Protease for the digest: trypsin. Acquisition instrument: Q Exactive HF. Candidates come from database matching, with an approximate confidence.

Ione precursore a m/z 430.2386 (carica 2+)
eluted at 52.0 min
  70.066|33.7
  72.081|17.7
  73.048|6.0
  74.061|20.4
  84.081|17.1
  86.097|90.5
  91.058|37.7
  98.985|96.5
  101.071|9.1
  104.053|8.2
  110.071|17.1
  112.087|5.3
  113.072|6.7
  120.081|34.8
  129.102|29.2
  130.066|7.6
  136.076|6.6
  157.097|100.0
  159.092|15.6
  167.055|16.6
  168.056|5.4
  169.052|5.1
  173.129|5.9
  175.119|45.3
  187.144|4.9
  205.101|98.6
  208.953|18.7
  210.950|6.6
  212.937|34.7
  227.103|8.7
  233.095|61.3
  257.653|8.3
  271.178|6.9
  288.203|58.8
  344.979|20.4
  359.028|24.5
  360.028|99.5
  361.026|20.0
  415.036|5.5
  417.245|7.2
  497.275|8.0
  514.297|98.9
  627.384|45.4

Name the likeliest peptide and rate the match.
TMLPEIR (firm)

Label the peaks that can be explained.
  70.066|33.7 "imm. P"
  72.081|17.7 "unassigned"
  73.048|6.0 "unassigned"
  74.061|20.4 "a1"
  84.081|17.1 "unassigned"
  86.097|90.5 "imm. L/I"
  91.058|37.7 "unassigned"
  98.985|96.5 "unassigned"
  101.071|9.1 "unassigned"
  104.053|8.2 "imm. M"
  110.071|17.1 "unassigned"
  112.087|5.3 "imm. R-NH3"
  113.072|6.7 "unassigned"
  120.081|34.8 "unassigned"
  129.102|29.2 "unassigned"
  130.066|7.6 "unassigned"
  136.076|6.6 "unassigned"
  157.097|100.0 "unassigned"
  159.092|15.6 "unassigned"
  167.055|16.6 "unassigned"
  168.056|5.4 "unassigned"
  169.052|5.1 "unassigned"
  173.129|5.9 "unassigned"
  175.119|45.3 "y1"
  187.144|4.9 "unassigned"
  205.101|98.6 "a2"
  208.953|18.7 "unassigned"
  210.950|6.6 "unassigned"
  212.937|34.7 "unassigned"
  227.103|8.7 "int(PE)"
  233.095|61.3 "b2"
  257.653|8.3 "y4 2+"
  271.178|6.9 "y2-NH3"
  288.203|58.8 "y2"
  344.979|20.4 "unassigned"
  359.028|24.5 "unassigned"
  360.028|99.5 "unassigned"
  361.026|20.0 "unassigned"
  415.036|5.5 "unassigned"
  417.245|7.2 "y3"
  497.275|8.0 "y4-NH3"
  514.297|98.9 "y4"
  627.384|45.4 "y5"

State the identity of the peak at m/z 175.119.
For m/z 175.119, the assignment is y1: the last residue (R), charge 1+.

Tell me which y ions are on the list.
y1, y2, y3, y4 and y5.